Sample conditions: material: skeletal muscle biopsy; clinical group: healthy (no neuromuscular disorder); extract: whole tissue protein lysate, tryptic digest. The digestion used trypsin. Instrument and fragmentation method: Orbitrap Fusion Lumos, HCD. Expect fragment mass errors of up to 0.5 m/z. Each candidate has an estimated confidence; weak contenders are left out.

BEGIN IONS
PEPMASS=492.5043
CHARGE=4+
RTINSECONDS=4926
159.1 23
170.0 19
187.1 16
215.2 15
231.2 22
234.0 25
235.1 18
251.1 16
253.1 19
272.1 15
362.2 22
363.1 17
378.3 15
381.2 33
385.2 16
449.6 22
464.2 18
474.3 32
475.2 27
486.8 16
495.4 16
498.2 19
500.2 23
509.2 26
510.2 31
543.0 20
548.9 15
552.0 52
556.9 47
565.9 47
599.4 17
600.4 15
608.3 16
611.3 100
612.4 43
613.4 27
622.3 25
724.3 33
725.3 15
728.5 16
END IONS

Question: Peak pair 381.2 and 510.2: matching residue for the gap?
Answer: The residue mass of glutamate (E) is 129.0, which matches the gap of 129.0.

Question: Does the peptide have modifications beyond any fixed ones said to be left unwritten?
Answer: None to report.

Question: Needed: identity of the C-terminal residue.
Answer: The residue is lysine (K).

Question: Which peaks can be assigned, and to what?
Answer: 234.0 y2 | 381.2 y3 | 510.2 y4 | 611.3 y5 | 724.3 y6 | 253.1 b2 | 509.2 b9++ | 565.9 b10++ | 622.3 b11++ | 556.9 b10-H2O++ | 500.2 a4 or b9-H2O++ | 612.4 y5 M+1 | 725.3 y6 M+1

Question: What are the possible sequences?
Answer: HDFKDGICTLLITEFSK
ID confidence: very high, 99%